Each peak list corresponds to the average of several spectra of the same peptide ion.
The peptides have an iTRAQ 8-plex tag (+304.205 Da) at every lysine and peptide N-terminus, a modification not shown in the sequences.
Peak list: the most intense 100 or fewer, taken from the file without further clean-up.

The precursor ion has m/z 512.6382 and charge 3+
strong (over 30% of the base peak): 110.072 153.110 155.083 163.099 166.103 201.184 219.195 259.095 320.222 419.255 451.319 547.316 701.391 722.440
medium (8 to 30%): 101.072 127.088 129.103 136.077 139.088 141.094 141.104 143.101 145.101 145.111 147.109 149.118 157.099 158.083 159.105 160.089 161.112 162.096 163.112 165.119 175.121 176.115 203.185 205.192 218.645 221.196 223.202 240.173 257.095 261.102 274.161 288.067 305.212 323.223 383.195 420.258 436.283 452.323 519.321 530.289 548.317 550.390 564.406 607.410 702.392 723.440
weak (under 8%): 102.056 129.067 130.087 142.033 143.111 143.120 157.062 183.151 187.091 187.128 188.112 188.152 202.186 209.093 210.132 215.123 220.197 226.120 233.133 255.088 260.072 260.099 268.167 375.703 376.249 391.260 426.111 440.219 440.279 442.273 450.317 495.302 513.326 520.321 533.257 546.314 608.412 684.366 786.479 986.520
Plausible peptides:
- NQPGIN(deam)GVK (prob. 99%)
Calculated monoisotopic mass: 1534.8929 Da
Matched intensity: 33%
Protein match: Iron-sulfur cluster carrier protein (mrp, P0AF08)
Taxon: Escherichia coli
Residues the ladder does not order: P3-G4
Fragment assignments: y1 (451.319); y2 (550.390); y3 (607.410); y4 (722.440); y7(2+) (495.302); b1 (419.255); b2 (547.316); b4 (701.391); b7 (986.520); b2-17 (530.289); b4-17 (684.366); a1 (391.260); a2 (519.321); int PGI (268.167); int PGIN(deam) (383.195); int PGIN(deam)G (440.219); Imm-Q (101.072); intact tag (305.212); b1+i (420.258); y1+i (452.323); a2+i (520.321); b2+i (548.317); y3+i (608.412); b4+i (702.392); y4+i (723.440)

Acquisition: Sampled organism(s): Escherichia coli. Method used for fragmentation: HCD.